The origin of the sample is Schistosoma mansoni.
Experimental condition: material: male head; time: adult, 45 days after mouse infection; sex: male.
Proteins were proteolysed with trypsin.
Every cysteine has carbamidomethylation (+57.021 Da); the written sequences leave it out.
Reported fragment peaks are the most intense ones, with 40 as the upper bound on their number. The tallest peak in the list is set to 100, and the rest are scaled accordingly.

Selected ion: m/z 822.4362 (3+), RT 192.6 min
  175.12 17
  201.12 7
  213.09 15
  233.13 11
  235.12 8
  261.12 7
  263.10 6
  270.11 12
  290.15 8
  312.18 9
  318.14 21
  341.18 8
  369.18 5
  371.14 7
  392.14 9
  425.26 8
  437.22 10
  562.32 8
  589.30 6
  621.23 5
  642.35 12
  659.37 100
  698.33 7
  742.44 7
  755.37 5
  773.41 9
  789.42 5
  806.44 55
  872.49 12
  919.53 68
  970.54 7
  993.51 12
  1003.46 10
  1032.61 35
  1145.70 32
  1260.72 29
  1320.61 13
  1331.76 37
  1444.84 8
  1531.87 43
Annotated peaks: {"y1 +R": 175.12, "y3 +LH": 425.26, "y4 +H": 562.32, "y5 +P": 659.37, "y6 +F": 806.44, "y7 +L": 919.53, "y8 +I": 1032.61, "y9 +L": 1145.70, "y10 +D": 1260.72, "y11 +A": 1331.76, "y12 +L": 1444.84, "y13 +S": 1531.87, "b3 +GPY": 318.14, "b13": 1320.61, "y5-NH3": 642.35, "b10-H2O": 1003.46, "a3": 290.15, "SL internal": 201.12, "PD internal": 213.09, "PY-CO internal": 233.13, "PH internal": 235.12, "PY internal": 261.12, "GPD internal": 270.11, "GPDV internal": 369.18}
Peptide candidates:
1) GPYFTGPDVSLADLILFPHLHR (near certain, 99%)
Formula: C117H173N29O30 | Calculated mass: 2464.2903 Da | Precursor mass error: -1.4 ppm | Neutral mass: 2464.287 Da | Order taken from the database: G1-Y3, F4-V9, L20-H21